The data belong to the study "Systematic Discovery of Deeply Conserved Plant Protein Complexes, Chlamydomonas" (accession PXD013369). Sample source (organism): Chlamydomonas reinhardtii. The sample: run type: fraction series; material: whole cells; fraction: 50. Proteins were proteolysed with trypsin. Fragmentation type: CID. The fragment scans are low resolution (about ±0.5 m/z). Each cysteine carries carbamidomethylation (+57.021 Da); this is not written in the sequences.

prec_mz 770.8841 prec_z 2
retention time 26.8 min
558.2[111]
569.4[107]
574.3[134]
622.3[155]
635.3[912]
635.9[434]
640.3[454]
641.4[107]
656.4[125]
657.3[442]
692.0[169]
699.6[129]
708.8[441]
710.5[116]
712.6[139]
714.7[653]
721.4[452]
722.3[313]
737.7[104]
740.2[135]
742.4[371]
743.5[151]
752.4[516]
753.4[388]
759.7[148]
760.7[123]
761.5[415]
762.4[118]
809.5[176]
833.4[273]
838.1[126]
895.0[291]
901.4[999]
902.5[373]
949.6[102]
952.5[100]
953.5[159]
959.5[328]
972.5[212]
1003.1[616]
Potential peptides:
1. SALPEAAPPAASSSER (confidence 90%)
Theoretical neutral mass: 1539.7529 Da
Precursor error: +0.5 ppm
Explained intensity: 34%
Backbone bonds with an ion: 4 of 15
Protein: Uncharacterized protein (CHLRE_14g630200v5, A0A2K3CYM6)
Protein's organism: Chlamydomonas reinhardtii
Observed mass: 1539.754 Da
Assigned peaks: b6 569.4, b7-H2O 622.3, y13++ 635.3, b7 640.3, b7 M+1 641.4, y14++ 692.0, precursor-H2O++ 761.5, y9 901.4, y9 M+1 902.5, y10 972.5